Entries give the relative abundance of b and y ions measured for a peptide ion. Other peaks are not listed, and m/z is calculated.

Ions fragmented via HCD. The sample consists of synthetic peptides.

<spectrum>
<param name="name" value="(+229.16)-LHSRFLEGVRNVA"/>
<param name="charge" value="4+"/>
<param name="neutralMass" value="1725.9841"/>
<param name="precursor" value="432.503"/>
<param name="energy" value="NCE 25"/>
<mzs>189.123 240.660 290.843 328.538 343.254 362.227 371.552 390.559 435.761 459.267 475.616 492.303 513.630 546.653 556.824 558.336 585.335 615.357 624.346</mzs>
<intensities>2 4 1 3 3 4 12 4 1 8 8 6 100 52 6 2 14 10 7</intensities>
<ion>"y2" "b2^2+" "b5^3+" "b6^3+" "b1" "b4^2+" "b7^3+" "b8^3+" "b5^2+" "y4" "b10^3+" "b6^2+" "b11^3+" "b12^3+" "b7^2+" "y5" "b8^2+" "y6" "y11^2+"</ion>
</spectrum>

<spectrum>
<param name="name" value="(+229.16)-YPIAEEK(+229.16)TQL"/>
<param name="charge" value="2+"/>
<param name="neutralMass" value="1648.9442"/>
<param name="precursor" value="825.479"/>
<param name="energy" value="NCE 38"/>
<mzs>132.102 393.234 490.286 603.370 629.366 645.379 674.407 718.466 759.932 803.450 847.509 932.493 976.551 1047.588 1160.672 1257.725</mzs>
<intensities>2 100 9 10 3 7 10 14 15 10 12 5 9 17 4 42</intensities>
<ion>"y1" "b1" "b2" "b3" "y9^2+" "b7^2+" "b4" "y4" "b9^2+" "b5" "y5" "b6" "y6" "y7" "y8" "y9"</ion>
</spectrum>

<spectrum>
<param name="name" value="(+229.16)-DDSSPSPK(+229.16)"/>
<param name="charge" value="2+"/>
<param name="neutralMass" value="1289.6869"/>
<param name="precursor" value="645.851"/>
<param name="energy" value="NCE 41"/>
<mzs>345.197 376.276 460.224 473.328 547.256 560.361 634.288 657.413 818.373 831.477 946.504</mzs>
<intensities>22 7 60 100 24 6 38 53 27 22 7</intensities>
<ion>"b1" "y1" "b2" "y2" "b3" "y3" "b4" "y4" "b6" "y6" "y7"</ion>
</spectrum>

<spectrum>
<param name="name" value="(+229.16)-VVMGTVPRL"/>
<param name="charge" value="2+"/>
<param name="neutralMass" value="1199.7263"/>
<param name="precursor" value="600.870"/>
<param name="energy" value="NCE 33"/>
<mzs>329.239 385.256 428.307 484.324 535.323 559.348 585.372 616.369 642.393 717.417 773.434 816.485 872.502</mzs>
<intensities>100 23 50 8 73 27 8 12 31 58 46 69 81</intensities>
<ion>"b1" "y3" "b2" "y4" "b8^2+" "b3" "y5" "b4" "y6" "b5" "y7" "b6" "y8"</ion>
</spectrum>

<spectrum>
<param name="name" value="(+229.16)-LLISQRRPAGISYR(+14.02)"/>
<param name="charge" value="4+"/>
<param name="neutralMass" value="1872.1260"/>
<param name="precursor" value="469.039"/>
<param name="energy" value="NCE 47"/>
<mzs>189.135 343.254 352.198 389.216 439.230 441.280 456.338 467.267 470.811 510.967 552.314 569.422 597.388 609.336 656.454 661.417 680.373 777.425 784.513</mzs>
<intensities>53 100 9 2 29 1 64 4 5 2 4 10 1 12 3 1 6 21 2</intensities>
<ion>"y1" "b1" "y2" "y7^2+" "y3" "b10^3+" "b2" "y8^2+" "b6^2+" "y13^3+" "y4" "b3" "b8^2+" "y5" "b4" "b10^2+" "y6" "y7" "b5"</ion>
</spectrum>

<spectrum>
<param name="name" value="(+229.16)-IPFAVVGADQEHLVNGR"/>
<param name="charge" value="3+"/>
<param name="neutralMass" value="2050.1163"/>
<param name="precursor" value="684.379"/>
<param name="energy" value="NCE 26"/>
<mzs>175.119 232.140 343.254 346.183 348.201 412.722 445.252 476.752 534.265 558.336 569.784 587.375 598.294 647.829 658.413 695.395 697.363 732.881 747.401 757.481 803.943 824.437 853.477 854.942 856.549 910.499 913.571 939.010 952.496 984.608 1067.523 1099.635 1138.560 1195.581 1294.650 1356.736</mzs>
<intensities>13 14 79 32 26 5 43 19 18 34 17 20 44 41 73 47 11 10 60 100 33 30 34 75 29 20 12 7 17 7 24 27 16 59 15 15</intensities>
<ion>"y1" "y2" "b1" "y3" "y6^2+" "y7^2+" "y4" "y8^2+" "y9^2+" "y5" "y10^2+" "b3" "y11^2+" "y12^2+" "b4" "y6" "y13^2+" "y14^2+" "b12^2+" "b5" "b13^2+" "y7" "b14^2+" "y16^2+" "b6" "b15^2+" "b7" "b16^2+" "y8" "b8" "y9" "b9" "y10" "y11" "y12" "b11"</ion>
</spectrum>

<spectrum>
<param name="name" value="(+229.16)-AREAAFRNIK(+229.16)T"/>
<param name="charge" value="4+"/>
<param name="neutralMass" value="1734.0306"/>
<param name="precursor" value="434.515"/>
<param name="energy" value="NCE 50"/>
<mzs>120.066 229.158 293.679 301.207 329.198 344.536 364.716 382.551 438.250 457.308 477.323 516.301 573.323 629.865 657.388 728.425 875.494</mzs>
<intensities>21 91 52 100 49 24 71 15 48 16 77 13 17 13 21 27 24</intensities>
<ion>"y1" "b2^2+" "b3^2+" "b1" "b4^2+" "b7^3+" "b5^2+" "b8^3+" "b6^2+" "b2" "y2" "b7^2+" "b8^2+" "b9^2+" "b4" "b5" "b6"</ion>
</spectrum>

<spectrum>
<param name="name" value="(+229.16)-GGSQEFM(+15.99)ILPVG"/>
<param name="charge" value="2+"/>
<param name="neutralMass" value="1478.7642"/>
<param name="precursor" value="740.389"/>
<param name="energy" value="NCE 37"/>
<mzs>175.108 272.160 287.192 344.213 385.245 431.245 559.304 688.346 835.415 982.450 1095.534 1208.618</mzs>
<intensities>5 48 1 2 4 5 19 100 65 75 25 10</intensities>
<ion>"y2" "y3" "b1" "b2" "y4" "b3" "b4" "b5" "b6" "b7" "b8" "b9"</ion>
</spectrum>